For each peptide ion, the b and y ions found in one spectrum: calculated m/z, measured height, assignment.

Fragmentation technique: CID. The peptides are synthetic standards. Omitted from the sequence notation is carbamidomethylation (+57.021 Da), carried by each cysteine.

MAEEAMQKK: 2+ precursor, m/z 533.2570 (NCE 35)
203.085,541 b2
275.208,161 y2
332.127,178 b3
367.697,90 y6++
403.266,280 y3
432.218,182 y7++
460.204,341 b8++
461.170,51 b4
467.737,999 y8++
605.344,318 y5
663.248,174 b6
734.387,793 y6
791.306,89 b7
863.429,693 y7
934.466,180 y8

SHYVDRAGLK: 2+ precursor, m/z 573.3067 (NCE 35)
225.098,505 b2
260.197,15 y2
317.218,23 y3
330.195,2 y6++
379.683,9 b6++
388.162,407 b3
388.255,407 y4
415.201,7 b7++
443.712,77 b8++
461.261,57 y8++
487.230,82 b4
500.254,205 b9++
529.791,144 y9++
544.357,318 y5
602.257,220 b5
659.383,189 y6
758.358,556 b6
758.452,556 y7
829.395,44 b7
886.417,64 b8
921.515,999 y8
999.501,192 b9
1058.574,1 y9

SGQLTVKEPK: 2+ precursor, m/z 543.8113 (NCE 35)
244.166,537 y2
273.119,153 b3
351.213,3 y6++
357.711,16 b7++
373.208,79 y3
386.203,79 b4
422.232,11 b8++
470.759,15 b9++
471.785,93 y8++
487.251,63 b5
500.295,102 y9++
501.303,164 y4
586.320,62 b6
600.372,189 y5
701.419,507 y6
714.414,55 b7
814.503,291 y7
843.457,999 b8
940.510,34 b9
942.562,8 y8
999.583,3 y9

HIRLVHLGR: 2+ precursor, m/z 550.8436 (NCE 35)
175.119,500 y1
232.140,82 y2
251.150,539 b2
291.180,17 y5++
310.206,49 b5++
345.224,233 y3
378.735,993 b6++
407.251,999 b3
425.772,487 y7++
435.277,604 b7++
463.788,701 b8++
482.283,761 y4
482.314,761 y8++
581.352,380 y5
619.404,311 b5
694.436,975 y6
756.463,658 b6
850.537,92 y7
869.547,188 b7
926.568,980 b8
963.621,23 y8

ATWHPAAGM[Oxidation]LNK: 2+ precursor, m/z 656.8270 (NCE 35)
261.156,29 y2
325.171,22 y6++
359.171,6 b3
368.182,14 b7++
374.240,23 y3
409.215,25 y8++
470.211,12 b9++
477.745,257 y9++
496.230,322 b4
521.275,10 y4
570.785,173 y10++
578.297,77 y5
593.283,53 b5
621.308,111 y11++
649.334,53 y6
664.320,21 b6
720.371,60 y7
735.357,52 b7
792.379,14 b8
817.424,999 y8
939.414,22 b9
954.483,96 y9
1052.498,46 b10
1140.562,10 y10
1166.541,50 b11
1241.609,1 y11

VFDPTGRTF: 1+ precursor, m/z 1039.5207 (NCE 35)
362.171,1 b3
423.235,6 y3
459.224,1 b4
480.257,5 y4
560.271,2 b5
581.304,3 y5
617.293,8 b6
678.357,999 y6
773.394,29 b7
793.384,10 y7
874.442,15 b8
940.452,1 y8

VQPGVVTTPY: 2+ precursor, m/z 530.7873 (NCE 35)
182.081,63 y1
228.134,44 b2
279.134,468 y2
325.187,3 b3
380.182,249 y3
382.208,30 b4
481.229,906 y4
481.277,906 b5
580.298,999 y5
580.345,999 b6
679.366,9 y6
681.393,237 b7
736.388,3 y7
782.441,357 b8
833.440,64 y8
879.493,59 b9
961.499,1 y9

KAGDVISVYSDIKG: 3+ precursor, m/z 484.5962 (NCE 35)
129.084,1 b3++
159.113,29 y3++
186.598,4 b4++
200.139,2 b2
204.134,67 y2
236.132,2 b5++
257.161,3 b3
260.142,33 y5++
292.674,140 b6++
317.218,90 y3
336.190,119 b7++
341.674,371 y6++
372.188,28 b4
385.724,253 b8++
391.208,143 y7++
432.245,152 y4
434.724,363 y8++
467.256,327 b9++
471.256,305 b5
491.266,5 y9++
510.772,108 b10++
519.277,478 y5
568.285,126 b11++
584.340,490 b6
598.314,13 y11++
624.827,239 b12++
662.343,12 y13++
671.372,204 b7
682.341,999 y6
688.875,296 b13++
770.441,264 b8
781.409,91 y7
868.441,211 y8
933.504,14 b9
981.525,1 y9
1020.536,1 b10
1080.594,1 y10
1135.563,23 b11
1248.647,8 b12

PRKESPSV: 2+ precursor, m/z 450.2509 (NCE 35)
205.118,36 y2
254.161,44 b2
302.171,999 y3
323.674,47 y6++
348.195,166 b6++
382.256,297 b3
389.203,94 y4
391.711,659 b7++
401.725,42 y7++
511.299,154 b4
598.331,182 b5
646.341,64 y6
695.383,20 b6
782.416,31 b7
802.442,23 y7